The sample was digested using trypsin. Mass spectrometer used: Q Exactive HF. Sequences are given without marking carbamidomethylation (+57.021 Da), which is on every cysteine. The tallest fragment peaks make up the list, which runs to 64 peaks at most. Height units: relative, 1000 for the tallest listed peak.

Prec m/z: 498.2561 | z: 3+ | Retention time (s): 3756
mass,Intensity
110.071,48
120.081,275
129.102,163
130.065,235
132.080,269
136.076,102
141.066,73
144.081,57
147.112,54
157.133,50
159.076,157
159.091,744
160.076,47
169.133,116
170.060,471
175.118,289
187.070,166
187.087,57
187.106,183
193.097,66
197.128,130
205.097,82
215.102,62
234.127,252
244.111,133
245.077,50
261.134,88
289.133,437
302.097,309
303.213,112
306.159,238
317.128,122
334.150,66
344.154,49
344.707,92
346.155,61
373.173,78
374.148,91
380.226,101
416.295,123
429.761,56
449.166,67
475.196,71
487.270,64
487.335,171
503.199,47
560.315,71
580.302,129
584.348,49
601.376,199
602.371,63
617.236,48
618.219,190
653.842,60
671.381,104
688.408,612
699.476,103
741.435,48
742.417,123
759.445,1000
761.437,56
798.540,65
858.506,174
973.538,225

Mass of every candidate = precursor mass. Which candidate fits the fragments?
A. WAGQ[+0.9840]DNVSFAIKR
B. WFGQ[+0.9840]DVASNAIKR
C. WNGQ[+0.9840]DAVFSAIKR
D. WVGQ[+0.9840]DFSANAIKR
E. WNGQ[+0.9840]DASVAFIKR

B - WFGQ[+0.9840]DVASNAIKR. The b and y ion matches total 5 for A, 16 for B, 5 for C, 8 for D and 4 for E.

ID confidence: confident
Identified fragments: y1+ +R = 175.12 | y2+ +K = 303.21 | y3+ +I = 416.30 | y4+ +A = 487.34 | y5+ +N = 601.38 | y6+ +S = 688.41 | y6++ = 344.71 | y7+ +A = 759.45 | y7++ = 380.23 | y8+ +V = 858.51 | y8++ = 429.76 | y9+ +D = 973.54 | y9++ = 487.27 | y11++ +GQ[+0.9840] = 580.30 | y12++ +F = 653.84 | b2+ +WF = 334.15 | y5-NH3+ = 584.35 | y6-NH3+ = 671.38 | y7-H2O+ = 741.44 | y7-NH3+ = 742.42 | b5-H2O+ = 617.24 | b5-NH3+ = 618.22 | a2+ = 306.16 | int. AS-H2O = 141.07 | int. AS = 159.08 | int. GQ[+0.9840] = 187.07 | int. DV-CO = 187.11 | int. FG = 205.10 | int. DV = 215.10 | int. Q[+0.9840]D = 245.08 | int. GQ[+0.9840]D = 302.10 | int. ASNA = 344.15 | int. DVAS = 373.17 | int. FGQ[+0.9840]D = 449.17 | Imm-F = 120.08 | Imm-W = 159.09